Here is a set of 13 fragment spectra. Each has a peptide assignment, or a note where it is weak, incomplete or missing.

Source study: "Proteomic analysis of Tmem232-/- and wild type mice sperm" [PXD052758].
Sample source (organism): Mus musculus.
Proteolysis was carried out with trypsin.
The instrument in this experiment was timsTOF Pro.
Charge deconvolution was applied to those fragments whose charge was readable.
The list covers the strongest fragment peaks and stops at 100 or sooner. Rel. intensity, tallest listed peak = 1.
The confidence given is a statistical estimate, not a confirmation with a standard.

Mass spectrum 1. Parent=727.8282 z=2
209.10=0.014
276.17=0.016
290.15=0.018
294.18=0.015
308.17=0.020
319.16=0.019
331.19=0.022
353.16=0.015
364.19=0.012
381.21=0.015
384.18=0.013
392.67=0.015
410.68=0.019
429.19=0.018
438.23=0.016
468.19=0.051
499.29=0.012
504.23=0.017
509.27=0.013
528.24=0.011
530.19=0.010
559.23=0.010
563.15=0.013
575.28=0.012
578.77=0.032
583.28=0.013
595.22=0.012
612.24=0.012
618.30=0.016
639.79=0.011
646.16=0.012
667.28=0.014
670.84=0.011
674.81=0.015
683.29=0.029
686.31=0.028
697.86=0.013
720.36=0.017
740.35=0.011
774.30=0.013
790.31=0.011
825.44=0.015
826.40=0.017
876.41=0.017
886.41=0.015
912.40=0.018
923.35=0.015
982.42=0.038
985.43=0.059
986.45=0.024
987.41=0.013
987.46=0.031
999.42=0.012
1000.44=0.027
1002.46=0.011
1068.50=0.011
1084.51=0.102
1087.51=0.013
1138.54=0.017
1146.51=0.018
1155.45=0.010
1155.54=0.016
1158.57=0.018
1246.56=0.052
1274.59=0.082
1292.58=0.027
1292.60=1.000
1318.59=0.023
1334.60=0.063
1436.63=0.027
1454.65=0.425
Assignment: no reliable match

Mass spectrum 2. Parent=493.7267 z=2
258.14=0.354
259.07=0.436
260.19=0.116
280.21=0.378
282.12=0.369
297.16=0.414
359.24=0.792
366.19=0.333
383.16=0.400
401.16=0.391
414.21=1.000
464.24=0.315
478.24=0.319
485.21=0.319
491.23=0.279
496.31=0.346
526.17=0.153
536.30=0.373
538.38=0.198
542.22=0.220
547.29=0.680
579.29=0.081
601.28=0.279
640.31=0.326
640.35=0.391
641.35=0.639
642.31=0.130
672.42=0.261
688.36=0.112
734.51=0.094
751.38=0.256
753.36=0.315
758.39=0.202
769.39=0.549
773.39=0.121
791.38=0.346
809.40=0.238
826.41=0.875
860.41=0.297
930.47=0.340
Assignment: C[Carbamidomethyl]GESGHLAR (80%)
Assigned peaks:
359.24 → y3
496.31 → y4
640.35 → y6
769.39 → y7
826.41 → y8
536.30 → y5-NH3
751.38 → y7-H2O
809.40 → y8-NH3
485.21 → p-NH3(2+)

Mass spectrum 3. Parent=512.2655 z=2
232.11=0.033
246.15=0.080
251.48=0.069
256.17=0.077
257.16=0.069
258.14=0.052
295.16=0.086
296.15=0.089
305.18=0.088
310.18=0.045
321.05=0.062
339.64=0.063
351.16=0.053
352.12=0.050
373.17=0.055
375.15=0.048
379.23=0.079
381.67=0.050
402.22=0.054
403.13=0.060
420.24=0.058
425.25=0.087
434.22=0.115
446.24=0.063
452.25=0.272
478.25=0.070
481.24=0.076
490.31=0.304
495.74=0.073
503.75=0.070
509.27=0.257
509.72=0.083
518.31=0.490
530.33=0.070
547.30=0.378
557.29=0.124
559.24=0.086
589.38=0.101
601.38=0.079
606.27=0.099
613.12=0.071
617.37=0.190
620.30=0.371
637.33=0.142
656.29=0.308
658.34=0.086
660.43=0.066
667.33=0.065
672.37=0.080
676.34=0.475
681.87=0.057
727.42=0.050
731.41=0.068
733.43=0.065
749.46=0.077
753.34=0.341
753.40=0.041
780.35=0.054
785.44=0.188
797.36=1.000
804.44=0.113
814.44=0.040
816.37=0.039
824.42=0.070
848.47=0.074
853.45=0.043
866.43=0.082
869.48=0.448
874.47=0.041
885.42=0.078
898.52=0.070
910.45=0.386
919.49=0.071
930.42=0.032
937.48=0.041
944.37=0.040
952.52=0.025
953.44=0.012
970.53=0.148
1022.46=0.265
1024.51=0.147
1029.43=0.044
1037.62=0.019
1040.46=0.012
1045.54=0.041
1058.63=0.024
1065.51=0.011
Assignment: IIC[Carbamidomethyl]QGFTGK (95%)
Theoretical neutral mass: 1022.5219 Da | Bond coverage: 6 of 8 | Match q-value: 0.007
Assigned peaks:
305.18 → y3
452.25 → y4
509.27 → y5
637.33 → y6
797.36 → y7
910.45 → y8
620.30 → y6-NH3
780.35 → y7-NH3
503.75 → p-NH3(2+)

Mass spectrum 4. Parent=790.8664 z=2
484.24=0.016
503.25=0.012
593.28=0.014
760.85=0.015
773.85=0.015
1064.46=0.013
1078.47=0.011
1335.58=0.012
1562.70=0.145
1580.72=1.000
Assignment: unassigned

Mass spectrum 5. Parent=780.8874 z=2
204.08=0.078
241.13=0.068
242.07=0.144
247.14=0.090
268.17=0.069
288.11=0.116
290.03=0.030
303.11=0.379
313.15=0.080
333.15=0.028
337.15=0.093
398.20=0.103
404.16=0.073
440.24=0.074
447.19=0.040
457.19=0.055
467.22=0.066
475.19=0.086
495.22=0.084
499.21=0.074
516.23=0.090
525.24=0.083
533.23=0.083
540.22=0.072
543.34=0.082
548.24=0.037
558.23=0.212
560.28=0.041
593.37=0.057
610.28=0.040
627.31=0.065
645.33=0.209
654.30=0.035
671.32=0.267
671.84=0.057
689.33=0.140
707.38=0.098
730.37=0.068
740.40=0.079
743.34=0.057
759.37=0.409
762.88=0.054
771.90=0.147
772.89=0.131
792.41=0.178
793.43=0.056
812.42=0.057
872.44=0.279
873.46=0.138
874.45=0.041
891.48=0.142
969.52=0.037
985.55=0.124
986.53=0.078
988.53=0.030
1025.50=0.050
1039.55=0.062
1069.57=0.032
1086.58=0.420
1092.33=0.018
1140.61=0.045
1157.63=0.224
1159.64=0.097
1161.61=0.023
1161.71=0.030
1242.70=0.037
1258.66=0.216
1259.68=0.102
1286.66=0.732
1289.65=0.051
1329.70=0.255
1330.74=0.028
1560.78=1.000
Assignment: unknown

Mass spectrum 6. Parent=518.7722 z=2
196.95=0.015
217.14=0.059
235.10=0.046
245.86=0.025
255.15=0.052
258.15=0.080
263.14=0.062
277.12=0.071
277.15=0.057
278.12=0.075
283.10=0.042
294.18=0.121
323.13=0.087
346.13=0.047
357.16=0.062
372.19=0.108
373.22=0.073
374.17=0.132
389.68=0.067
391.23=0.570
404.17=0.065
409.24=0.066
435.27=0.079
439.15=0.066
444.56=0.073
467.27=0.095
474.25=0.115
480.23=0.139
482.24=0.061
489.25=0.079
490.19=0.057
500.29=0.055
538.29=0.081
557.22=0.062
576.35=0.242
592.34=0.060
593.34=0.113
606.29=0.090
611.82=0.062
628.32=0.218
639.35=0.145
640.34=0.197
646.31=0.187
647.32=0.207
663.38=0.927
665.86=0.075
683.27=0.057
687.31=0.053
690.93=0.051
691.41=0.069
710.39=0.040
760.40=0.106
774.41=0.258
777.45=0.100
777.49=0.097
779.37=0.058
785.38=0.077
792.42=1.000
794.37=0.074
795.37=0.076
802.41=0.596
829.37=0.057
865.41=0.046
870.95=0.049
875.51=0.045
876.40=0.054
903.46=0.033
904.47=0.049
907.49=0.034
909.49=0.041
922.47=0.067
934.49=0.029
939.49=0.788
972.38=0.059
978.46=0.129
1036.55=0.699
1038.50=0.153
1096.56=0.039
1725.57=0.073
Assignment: not identified

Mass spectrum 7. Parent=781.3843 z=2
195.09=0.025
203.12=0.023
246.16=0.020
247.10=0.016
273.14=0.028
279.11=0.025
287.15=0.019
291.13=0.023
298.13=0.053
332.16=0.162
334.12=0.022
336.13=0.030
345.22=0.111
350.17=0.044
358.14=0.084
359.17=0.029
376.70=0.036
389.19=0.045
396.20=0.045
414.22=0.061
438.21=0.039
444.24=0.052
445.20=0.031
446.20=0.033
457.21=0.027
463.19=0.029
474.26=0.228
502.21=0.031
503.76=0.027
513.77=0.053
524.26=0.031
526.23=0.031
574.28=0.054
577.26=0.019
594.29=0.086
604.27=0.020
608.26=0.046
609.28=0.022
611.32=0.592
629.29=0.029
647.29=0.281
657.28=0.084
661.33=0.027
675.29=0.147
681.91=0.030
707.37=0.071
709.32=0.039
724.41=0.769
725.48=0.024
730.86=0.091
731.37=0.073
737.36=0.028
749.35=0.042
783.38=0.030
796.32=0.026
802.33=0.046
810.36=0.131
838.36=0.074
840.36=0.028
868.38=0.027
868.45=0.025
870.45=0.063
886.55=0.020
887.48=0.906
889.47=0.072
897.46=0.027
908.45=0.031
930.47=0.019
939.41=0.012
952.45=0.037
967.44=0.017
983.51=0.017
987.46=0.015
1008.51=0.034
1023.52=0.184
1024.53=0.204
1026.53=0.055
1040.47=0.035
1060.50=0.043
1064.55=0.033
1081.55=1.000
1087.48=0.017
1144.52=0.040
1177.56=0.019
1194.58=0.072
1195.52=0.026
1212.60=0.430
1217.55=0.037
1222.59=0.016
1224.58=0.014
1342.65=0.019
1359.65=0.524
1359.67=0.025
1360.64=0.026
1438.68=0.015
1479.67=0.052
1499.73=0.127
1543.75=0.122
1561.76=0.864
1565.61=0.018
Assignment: none found

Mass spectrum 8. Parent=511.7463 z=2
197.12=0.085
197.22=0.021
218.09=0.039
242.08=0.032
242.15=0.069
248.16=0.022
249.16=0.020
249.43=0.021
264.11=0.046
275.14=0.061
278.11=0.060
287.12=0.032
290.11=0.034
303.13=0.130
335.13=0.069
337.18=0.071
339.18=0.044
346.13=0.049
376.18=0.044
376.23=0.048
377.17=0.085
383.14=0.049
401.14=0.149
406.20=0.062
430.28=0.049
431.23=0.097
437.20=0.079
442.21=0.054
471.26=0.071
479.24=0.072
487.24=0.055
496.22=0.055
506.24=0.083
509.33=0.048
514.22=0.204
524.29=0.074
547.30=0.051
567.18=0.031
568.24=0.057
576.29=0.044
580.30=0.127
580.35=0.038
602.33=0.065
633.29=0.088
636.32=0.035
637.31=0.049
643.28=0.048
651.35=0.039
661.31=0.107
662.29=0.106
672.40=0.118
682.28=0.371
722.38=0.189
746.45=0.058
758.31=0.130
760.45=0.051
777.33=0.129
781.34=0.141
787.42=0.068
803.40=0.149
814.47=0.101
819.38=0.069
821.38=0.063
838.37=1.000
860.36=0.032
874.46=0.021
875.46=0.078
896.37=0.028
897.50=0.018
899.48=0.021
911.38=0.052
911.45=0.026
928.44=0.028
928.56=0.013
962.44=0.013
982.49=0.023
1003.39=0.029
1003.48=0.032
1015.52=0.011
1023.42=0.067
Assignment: ALGVNMMMR (90%)
Theoretical neutral mass: 1021.4871 Da | Bond coverage: 4 of 8 | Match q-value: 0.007
Assigned peaks:
437.20 → y3
568.24 → y4
682.28 → y5
838.37 → y7

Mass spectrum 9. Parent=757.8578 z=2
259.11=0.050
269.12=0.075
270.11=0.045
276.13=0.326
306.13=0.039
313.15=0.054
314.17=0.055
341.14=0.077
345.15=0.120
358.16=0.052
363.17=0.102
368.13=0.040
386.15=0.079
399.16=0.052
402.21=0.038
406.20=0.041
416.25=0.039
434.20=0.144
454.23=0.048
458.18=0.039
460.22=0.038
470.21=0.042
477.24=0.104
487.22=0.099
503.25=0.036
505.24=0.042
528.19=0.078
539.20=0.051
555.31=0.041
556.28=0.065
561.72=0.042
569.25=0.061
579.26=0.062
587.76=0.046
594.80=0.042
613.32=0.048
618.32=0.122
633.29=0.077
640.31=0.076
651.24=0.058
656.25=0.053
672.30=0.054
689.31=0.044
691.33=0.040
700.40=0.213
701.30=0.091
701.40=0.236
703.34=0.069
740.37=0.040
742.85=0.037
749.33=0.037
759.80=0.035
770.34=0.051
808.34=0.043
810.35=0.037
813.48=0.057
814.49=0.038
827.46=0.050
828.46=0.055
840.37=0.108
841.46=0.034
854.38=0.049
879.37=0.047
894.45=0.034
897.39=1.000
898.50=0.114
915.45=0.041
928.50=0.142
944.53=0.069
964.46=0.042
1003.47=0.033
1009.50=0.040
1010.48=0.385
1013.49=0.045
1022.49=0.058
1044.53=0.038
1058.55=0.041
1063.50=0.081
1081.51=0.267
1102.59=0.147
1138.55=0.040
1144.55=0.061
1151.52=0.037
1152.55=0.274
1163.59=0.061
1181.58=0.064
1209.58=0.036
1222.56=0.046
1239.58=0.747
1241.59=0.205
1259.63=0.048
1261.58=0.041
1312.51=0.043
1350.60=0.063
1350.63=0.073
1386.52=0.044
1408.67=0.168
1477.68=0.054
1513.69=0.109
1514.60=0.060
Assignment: unknown

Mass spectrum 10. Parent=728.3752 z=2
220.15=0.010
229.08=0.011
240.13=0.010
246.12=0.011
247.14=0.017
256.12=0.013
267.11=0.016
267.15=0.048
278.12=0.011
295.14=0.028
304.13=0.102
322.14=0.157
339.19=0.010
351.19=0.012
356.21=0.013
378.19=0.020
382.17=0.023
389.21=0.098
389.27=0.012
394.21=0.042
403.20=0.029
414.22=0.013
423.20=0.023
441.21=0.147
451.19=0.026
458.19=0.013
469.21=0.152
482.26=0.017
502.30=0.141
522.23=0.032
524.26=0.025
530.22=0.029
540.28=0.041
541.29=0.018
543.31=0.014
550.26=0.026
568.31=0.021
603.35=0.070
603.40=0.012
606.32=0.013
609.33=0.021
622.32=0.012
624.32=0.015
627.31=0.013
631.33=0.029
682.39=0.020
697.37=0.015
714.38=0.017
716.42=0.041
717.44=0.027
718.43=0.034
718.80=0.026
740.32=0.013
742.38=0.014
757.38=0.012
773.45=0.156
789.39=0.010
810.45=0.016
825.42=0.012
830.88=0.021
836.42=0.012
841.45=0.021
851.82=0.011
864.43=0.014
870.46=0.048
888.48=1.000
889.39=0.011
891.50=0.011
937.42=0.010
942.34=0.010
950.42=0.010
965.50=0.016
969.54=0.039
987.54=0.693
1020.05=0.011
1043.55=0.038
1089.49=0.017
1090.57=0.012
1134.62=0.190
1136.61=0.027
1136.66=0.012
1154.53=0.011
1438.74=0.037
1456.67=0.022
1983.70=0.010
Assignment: unassigned

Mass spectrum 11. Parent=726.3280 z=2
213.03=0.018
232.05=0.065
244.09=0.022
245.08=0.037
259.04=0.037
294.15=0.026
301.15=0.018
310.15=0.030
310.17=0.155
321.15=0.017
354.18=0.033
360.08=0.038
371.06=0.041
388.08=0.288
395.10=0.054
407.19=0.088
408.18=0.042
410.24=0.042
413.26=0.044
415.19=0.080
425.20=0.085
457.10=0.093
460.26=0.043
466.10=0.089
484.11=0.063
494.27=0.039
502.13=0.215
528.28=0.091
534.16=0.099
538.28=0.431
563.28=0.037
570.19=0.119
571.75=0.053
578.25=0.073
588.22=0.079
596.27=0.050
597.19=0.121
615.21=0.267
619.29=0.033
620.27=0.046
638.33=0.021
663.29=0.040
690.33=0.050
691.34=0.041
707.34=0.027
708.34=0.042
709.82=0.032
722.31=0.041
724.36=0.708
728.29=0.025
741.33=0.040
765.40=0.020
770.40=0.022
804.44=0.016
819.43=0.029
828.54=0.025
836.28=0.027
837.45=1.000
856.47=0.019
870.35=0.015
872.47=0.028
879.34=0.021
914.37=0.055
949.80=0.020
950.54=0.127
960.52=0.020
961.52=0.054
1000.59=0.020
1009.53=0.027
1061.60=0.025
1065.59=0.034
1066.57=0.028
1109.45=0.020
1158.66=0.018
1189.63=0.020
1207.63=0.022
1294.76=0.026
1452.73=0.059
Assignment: unknown

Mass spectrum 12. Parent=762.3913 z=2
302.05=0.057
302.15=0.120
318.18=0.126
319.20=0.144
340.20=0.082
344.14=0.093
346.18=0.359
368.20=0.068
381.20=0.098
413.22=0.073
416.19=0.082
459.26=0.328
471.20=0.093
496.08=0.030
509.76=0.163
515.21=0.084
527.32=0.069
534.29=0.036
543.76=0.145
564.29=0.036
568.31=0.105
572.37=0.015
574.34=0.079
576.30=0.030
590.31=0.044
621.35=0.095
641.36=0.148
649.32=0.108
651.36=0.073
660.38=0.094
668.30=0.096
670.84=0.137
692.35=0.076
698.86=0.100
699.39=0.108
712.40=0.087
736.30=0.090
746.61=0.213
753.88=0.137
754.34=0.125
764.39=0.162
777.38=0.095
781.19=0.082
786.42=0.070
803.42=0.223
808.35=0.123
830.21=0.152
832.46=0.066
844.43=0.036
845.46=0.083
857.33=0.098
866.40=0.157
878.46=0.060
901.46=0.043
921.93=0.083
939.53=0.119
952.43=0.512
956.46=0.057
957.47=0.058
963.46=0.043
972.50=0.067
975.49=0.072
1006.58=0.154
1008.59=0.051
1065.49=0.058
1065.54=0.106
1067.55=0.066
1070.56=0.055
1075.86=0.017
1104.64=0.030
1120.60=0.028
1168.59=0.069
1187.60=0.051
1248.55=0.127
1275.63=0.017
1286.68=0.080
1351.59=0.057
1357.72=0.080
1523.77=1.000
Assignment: no peptide assigned

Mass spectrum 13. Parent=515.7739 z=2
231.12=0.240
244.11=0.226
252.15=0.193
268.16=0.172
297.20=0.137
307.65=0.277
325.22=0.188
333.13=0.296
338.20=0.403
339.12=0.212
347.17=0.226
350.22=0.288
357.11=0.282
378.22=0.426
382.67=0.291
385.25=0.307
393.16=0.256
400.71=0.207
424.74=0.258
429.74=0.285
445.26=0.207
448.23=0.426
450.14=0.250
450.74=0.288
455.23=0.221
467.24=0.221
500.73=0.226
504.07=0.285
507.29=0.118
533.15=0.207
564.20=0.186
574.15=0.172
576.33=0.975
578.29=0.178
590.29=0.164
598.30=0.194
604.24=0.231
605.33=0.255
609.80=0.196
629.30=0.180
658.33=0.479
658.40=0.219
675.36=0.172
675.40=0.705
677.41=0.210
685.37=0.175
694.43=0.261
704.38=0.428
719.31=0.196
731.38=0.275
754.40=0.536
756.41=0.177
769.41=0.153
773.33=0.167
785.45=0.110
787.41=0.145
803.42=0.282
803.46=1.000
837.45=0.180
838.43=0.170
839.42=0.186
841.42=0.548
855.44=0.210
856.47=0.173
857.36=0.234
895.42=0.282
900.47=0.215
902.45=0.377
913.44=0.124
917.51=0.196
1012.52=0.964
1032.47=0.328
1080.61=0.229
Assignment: [Acetyl]-ANQVIRC[Carbamidomethyl]K (55%)
Assigned peaks:
576.33 → y4
675.40 → y5
338.20 → y5(2+)
803.46 → y6
917.51 → y7
455.23 → b4
900.47 → y7-NH3
450.74 → y7-NH3(2+)